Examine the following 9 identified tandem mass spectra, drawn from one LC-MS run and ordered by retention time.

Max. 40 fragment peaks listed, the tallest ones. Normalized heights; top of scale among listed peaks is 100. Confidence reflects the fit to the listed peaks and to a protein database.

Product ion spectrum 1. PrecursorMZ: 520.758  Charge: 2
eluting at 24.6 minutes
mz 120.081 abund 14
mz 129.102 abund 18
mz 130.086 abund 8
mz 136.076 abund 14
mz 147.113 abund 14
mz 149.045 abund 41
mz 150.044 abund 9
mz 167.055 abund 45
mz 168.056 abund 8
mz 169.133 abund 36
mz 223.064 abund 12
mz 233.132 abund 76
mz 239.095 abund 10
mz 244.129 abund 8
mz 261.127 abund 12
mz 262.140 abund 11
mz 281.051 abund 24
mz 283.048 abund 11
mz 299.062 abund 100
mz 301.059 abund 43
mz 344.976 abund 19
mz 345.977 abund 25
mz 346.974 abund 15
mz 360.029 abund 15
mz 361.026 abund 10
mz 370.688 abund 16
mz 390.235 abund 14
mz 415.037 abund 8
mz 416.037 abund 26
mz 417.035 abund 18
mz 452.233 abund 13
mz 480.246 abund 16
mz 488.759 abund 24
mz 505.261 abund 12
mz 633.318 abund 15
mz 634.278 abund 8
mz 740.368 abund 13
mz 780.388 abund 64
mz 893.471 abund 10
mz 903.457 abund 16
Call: M[Oxidation]IFQDKDK
Estimated probability: 0.99
Elemental formula: C45H73N11O15S; From protein: 60S ribosomal protein L5, putative (EHI_006860, C4LU56); Taxon: Entamoeba histolytica; Observed mass: 1039.501 Da
Interpreted peaks: {"147.11": "y_1", "262.14": "y_2", "390.24": "y_3", "505.26": "y_4", "633.32": "y_5", "780.39": "y_6", "893.47": "y_7", "261.13": "b_2", "129.10": "y_1-H2O", "130.09": "y_1-NH3", "244.13": "y_2-H2O", "233.13": "a_2", "488.76": "parent-CH4SO 2+", "120.08": "immonium F"}

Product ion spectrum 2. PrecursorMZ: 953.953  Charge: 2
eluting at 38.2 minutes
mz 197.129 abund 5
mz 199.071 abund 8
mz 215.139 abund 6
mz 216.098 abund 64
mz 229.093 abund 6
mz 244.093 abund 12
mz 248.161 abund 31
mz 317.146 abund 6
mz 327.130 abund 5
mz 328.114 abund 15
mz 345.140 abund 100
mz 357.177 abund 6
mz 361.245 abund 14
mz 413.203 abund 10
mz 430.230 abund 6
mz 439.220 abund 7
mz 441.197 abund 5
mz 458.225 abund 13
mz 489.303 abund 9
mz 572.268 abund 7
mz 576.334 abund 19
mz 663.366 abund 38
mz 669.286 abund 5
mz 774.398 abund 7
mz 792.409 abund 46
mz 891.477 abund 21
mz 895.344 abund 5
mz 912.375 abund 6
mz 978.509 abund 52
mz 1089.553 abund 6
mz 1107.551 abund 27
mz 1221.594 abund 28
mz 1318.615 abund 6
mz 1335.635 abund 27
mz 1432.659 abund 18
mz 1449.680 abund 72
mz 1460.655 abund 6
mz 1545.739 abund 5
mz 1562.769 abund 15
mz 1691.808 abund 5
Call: TNEINNNESVESSQITK
Estimated probability: 0.99
Elemental formula: C76H127N23O34; From protein: Uncharacterized protein (EHI_025370, C4M324); Taxon: Entamoeba histolytica; Observed mass: 1905.891 Da
Interpreted peaks: {"248.16": "y_2", "361.25": "y_3", "489.30": "y_4", "576.33": "y_5", "663.37": "y_6", "792.41": "y_7", "891.48": "y_8", "978.51": "y_9", "1107.55": "y_10", "1221.59": "y_11", "1335.64": "y_12", "1449.68": "y_13", "1562.77": "y_14", "1691.81": "y_15", "216.10": "b_2", "345.14": "b_3", "458.23": "b_4", "572.27": "b_5", "774.40": "y_7-H2O", "1318.62": "y_12-NH3", "1432.66": "y_13-NH3", "1545.74": "y_14-NH3", "199.07": "b_2-NH3", "327.13": "b_3-H2O", "328.11": "b_3-NH3", "441.20": "b_4-NH3", "669.29": "b_6-NH3", "912.38": "b_8-NH3", "317.15": "a_3", "430.23": "a_4", "197.13": "internal IT-H2O", "215.14": "internal IT", "229.09": "internal NN", "244.09": "internal NE", "357.18": "internal NEI"}

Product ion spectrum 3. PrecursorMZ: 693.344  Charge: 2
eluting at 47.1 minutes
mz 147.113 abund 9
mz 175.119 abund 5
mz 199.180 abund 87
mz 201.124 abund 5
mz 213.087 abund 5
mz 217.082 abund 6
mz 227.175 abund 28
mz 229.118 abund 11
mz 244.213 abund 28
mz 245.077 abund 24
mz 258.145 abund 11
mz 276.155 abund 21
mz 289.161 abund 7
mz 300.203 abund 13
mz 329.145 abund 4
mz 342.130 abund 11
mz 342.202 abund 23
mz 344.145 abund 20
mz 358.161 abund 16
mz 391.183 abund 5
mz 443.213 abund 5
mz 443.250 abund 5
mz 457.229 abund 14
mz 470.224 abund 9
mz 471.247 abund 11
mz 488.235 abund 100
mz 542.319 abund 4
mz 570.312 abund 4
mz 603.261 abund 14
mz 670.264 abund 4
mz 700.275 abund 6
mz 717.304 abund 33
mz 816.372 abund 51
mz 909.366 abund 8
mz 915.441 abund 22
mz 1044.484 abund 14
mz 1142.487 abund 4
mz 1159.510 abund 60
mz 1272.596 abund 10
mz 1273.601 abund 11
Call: ILDEVVNDPDEK
Estimated probability: 0.99
Elemental formula: C59H96N14O24; From protein: RING-type domain-containing protein (EHI_193090, C4M9B1); Taxon: Entamoeba histolytica; Observed mass: 1384.673 Da
Interpreted peaks: {"147.11": "y_1", "276.16": "y_2", "391.18": "y_3", "488.24": "y_4", "603.26": "y_5", "717.30": "y_6", "816.37": "y_7", "915.44": "y_8", "1044.48": "y_9", "1159.51": "y_10", "1272.60": "y_11", "227.18": "b_2", "342.20": "b_3", "471.25": "b_4", "570.31": "b_5", "258.15": "y_2-H2O", "470.22": "y_4-H2O", "700.28": "y_6-NH3", "1142.49": "y_10-NH3", "199.18": "a_2", "443.25": "a_4", "542.32": "a_5", "201.12": "internal LD-CO", "213.09": "internal DP", "217.08": "internal DE-CO", "229.12": "internal LD", "245.08": "internal DE", "329.15": "internal VND", "342.13": "internal PDE", "344.15": "internal DEV", "358.16": "internal LDE", "443.21": "internal DEVV", "457.23": "internal LDEV", "1273.60": "y_11 isotope"}

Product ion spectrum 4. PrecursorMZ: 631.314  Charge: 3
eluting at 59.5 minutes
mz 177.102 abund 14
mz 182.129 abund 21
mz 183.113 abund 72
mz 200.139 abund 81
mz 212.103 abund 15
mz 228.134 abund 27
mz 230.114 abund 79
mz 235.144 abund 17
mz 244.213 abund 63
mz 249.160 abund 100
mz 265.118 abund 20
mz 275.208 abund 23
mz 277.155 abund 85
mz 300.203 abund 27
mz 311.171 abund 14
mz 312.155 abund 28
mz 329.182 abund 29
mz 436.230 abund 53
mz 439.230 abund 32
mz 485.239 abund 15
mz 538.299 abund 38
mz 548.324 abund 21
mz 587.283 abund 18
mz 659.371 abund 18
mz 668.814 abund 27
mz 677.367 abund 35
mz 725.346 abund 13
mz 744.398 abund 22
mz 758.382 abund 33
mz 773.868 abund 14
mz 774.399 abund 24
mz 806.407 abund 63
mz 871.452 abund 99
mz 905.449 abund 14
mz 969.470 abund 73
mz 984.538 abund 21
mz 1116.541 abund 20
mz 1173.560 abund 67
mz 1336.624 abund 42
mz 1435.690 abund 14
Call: QVTQVYGFYEEC[Carbamidomethyl]IKK
Estimated probability: 0.99
Elemental formula: C86H130N20O26S; Observed mass: 1890.920 Da
Interpreted peaks: {"275.21": "y_2", "548.32": "y_4", "677.37": "y_5", "806.41": "y_6", "969.47": "y_7", "485.24": "y_7 2+", "1116.54": "y_8", "1173.56": "y_9", "587.28": "y_9 2+", "1336.62": "y_10", "668.81": "y_10 2+", "1435.69": "y_11", "228.13": "b_2", "329.18": "b_3", "773.87": "y_12-NH3 2+", "311.17": "b_3-H2O", "312.16": "b_3-NH3", "439.23": "b_4-H2O", "538.30": "b_5-H2O", "758.38": "b_7-H2O", "905.45": "b_8-H2O", "200.14": "a_2", "212.10": "internal TQ-H2O", "230.11": "internal TQ"}

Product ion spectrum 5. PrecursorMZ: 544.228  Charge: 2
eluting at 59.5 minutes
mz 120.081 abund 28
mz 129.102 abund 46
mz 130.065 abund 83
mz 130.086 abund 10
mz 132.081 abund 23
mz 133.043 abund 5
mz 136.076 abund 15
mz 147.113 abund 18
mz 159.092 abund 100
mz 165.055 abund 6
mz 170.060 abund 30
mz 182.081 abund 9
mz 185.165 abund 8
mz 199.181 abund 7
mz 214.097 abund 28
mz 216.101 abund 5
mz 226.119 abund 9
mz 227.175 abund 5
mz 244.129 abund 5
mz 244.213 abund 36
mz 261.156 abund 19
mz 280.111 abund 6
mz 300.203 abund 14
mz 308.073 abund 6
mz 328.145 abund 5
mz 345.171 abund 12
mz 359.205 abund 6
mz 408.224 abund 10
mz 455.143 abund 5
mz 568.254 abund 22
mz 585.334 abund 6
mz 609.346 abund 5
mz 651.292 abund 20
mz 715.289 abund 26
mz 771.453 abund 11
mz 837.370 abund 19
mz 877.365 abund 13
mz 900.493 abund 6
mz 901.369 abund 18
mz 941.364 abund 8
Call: WWM[Oxidation]C[Carbamidomethyl]FNK
Estimated probability: 0.99
Elemental formula: C51H66N12O11S2; Observed mass: 1086.441 Da
Interpreted peaks: {"147.11": "y_1", "261.16": "y_2", "408.22": "y_3", "568.25": "y_4", "715.29": "y_5", "901.37": "y_6", "129.10": "y_1-H2O", "130.09": "y_1-NH3", "244.13": "y_2-NH3", "651.29": "y_5-CH4SO", "837.37": "y_6-CH4SO", "345.17": "a_2", "455.14": "internal M[Oxidation]C[Carbamidomethyl]F", "120.08": "immonium F", "133.04": "immonium C(cam)", "159.09": "immonium W"}

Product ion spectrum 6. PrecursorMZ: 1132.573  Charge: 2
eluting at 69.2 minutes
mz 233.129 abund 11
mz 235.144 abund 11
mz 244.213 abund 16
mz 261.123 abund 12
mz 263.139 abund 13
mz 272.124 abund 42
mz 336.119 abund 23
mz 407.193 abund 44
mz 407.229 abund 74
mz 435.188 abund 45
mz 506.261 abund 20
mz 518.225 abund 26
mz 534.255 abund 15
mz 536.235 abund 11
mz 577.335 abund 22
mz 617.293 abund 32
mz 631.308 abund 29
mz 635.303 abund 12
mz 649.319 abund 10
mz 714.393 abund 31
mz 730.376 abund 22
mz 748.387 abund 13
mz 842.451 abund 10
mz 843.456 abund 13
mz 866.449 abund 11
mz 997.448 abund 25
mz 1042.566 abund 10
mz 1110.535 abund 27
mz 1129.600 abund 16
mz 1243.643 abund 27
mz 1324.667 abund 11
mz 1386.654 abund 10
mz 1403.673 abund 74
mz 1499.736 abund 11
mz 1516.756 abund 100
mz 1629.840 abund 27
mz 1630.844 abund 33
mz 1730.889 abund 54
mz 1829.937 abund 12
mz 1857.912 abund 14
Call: VGDYVTILC[Carbamidomethyl]NSSIQHGLPYK
Estimated probability: 0.99
Elemental formula: C101H158N26O31S; Observed mass: 2263.131 Da
Interpreted peaks: {"407.23": "y_3", "577.34": "y_5", "714.39": "y_6", "842.45": "y_7", "1042.57": "y_9", "1129.60": "y_10", "1243.64": "y_11", "1403.67": "y_12", "1516.76": "y_13", "1629.84": "y_14", "1730.89": "y_15", "272.12": "b_3", "435.19": "b_4", "534.26": "b_5", "635.30": "b_6", "748.39": "b_7", "1857.91": "b_17", "1386.65": "y_12-NH3", "1499.74": "y_13-NH3", "617.29": "b_6-H2O", "730.38": "b_7-H2O", "843.46": "b_8-H2O", "407.19": "a_4", "506.26": "a_5", "233.13": "internal PY-CO", "235.14": "internal YV-CO", "261.12": "internal PY", "263.14": "internal YV", "336.12": "internal GDY", "1630.84": "y_14 isotope"}

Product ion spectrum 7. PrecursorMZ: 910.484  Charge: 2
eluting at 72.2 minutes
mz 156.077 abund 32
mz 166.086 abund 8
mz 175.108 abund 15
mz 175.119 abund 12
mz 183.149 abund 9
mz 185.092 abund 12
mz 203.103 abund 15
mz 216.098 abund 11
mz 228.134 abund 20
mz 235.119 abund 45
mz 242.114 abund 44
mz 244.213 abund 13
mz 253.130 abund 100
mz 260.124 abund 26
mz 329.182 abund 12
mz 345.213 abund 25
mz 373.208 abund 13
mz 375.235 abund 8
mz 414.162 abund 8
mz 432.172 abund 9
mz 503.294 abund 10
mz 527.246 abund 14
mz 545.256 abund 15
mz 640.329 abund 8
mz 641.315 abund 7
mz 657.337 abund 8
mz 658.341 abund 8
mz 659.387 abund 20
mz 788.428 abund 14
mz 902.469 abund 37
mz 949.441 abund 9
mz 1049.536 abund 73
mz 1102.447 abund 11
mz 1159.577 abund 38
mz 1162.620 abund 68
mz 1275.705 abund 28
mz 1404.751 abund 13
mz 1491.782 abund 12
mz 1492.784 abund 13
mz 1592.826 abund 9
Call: INTSEILFNEGVQSIR
Estimated probability: 0.99
Elemental formula: C79H130N22O27; From protein: Actin, putative (EHI_008780, C4M0P2); Taxon: Entamoeba histolytica; Observed mass: 1818.953 Da
Interpreted peaks: {"175.12": "y_1", "375.24": "y_3", "503.29": "y_4", "659.39": "y_6", "788.43": "y_7", "902.47": "y_8", "1049.54": "y_9", "1162.62": "y_10", "1275.71": "y_11", "1404.75": "y_12", "1491.78": "y_13", "1592.83": "y_14", "228.13": "b_2", "329.18": "b_3", "545.26": "b_5", "658.34": "b_6", "527.25": "b_5-H2O", "640.33": "b_6-H2O", "641.32": "b_6-NH3", "216.10": "internal NT", "432.17": "internal NTSE", "1492.78": "y_13 isotope"}

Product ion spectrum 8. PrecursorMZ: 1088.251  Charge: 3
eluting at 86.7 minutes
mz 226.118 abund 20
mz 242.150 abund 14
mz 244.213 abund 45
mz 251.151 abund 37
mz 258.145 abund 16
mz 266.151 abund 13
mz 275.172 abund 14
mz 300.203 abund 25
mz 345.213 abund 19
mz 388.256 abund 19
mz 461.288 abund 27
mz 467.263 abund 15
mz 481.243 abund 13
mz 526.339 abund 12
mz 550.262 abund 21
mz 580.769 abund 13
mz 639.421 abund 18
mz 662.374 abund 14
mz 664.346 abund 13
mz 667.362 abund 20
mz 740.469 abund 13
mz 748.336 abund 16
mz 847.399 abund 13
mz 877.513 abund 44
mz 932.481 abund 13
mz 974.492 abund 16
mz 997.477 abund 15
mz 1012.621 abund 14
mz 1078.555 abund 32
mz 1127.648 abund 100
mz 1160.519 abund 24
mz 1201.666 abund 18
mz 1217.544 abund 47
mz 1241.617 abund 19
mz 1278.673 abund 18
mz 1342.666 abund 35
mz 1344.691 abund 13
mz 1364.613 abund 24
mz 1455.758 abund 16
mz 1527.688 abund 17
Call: HIPIPLDILDPPASQSLITYSQM[Oxidation]NTLLQK
Estimated probability: 0.90
Elemental formula: C147H240N36O45S; From protein: Uncharacterized protein (EHI_035430, C4LXX4); Taxon: Entamoeba histolytica; Observed mass: 3261.731 Da
Interpreted peaks: {"275.17": "y_2", "388.26": "y_3", "1078.56": "y_9", "1241.62": "y_10", "1342.67": "y_11", "1455.76": "y_12", "251.15": "b_2", "461.29": "b_4", "1012.62": "b_9", "1127.65": "b_10", "258.15": "y_2-NH3", "974.49": "y_8-NH3", "1278.67": "y_11-CH4SO", "1344.69": "y_24-NH3 2+", "266.15": "internal PPA", "481.24": "internal PPASQ"}

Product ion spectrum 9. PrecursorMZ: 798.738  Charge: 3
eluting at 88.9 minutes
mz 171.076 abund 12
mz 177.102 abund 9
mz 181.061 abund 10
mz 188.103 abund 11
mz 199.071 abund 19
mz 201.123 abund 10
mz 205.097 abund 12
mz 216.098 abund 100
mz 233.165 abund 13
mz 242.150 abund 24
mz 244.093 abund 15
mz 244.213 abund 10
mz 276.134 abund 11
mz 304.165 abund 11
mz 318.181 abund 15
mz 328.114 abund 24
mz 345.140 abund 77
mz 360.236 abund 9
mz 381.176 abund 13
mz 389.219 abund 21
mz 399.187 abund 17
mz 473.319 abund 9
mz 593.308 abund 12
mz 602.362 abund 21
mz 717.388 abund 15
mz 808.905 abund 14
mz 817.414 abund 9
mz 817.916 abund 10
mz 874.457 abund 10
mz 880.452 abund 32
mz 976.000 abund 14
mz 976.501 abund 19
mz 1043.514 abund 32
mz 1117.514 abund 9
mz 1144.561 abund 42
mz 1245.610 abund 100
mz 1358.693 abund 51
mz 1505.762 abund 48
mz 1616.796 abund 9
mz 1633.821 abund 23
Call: TNEVGFIQFITTYYDELGRK
Estimated probability: 0.99
Elemental formula: C110H164N26O34; From protein: Protein transport protein SEC23 (EHI_008730, A0A8U0WPW4); Taxon: Entamoeba histolytica; Observed mass: 2393.192 Da
Interpreted peaks: {"360.24": "y_3", "473.32": "y_4", "602.36": "y_5", "717.39": "y_6", "880.45": "y_7", "1043.51": "y_8", "1144.56": "y_9", "1245.61": "y_10", "1358.69": "y_11", "1505.76": "y_12", "1633.82": "y_13", "817.41": "y_13 2+", "976.00": "y_16 2+", "216.10": "b_2", "345.14": "b_3", "1616.80": "y_13-NH3", "808.91": "y_13-NH3 2+", "199.07": "b_2-NH3", "328.11": "b_3-NH3", "188.10": "a_2", "177.10": "internal GF-CO", "205.10": "internal GF", "242.15": "internal IQ", "244.09": "internal NE", "276.13": "internal QF", "304.17": "internal VGF", "318.18": "internal GFI", "389.22": "internal FIQ", "817.92": "y_13 2+ isotope", "976.50": "y_16 2+ isotope"}

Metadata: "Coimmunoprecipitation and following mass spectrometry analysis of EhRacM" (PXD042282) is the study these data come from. Origin (species): Entamoeba histolytica HM-1:IMSS. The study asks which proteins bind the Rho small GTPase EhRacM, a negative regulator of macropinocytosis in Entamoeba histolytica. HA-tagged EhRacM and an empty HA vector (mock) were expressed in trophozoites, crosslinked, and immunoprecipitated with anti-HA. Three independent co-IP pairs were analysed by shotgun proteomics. Sample details: strain: HM-1:IMSS; material: trophozoites; genotype: empty vector (pEhEx-HA mock); treatment: DSP crosslinking; medium: BIS medium; extract: anti-HA co-immunoprecipitation eluate. The enzyme used for digestion was trypsin. Which instrument? Orbitrap Fusion Lumos.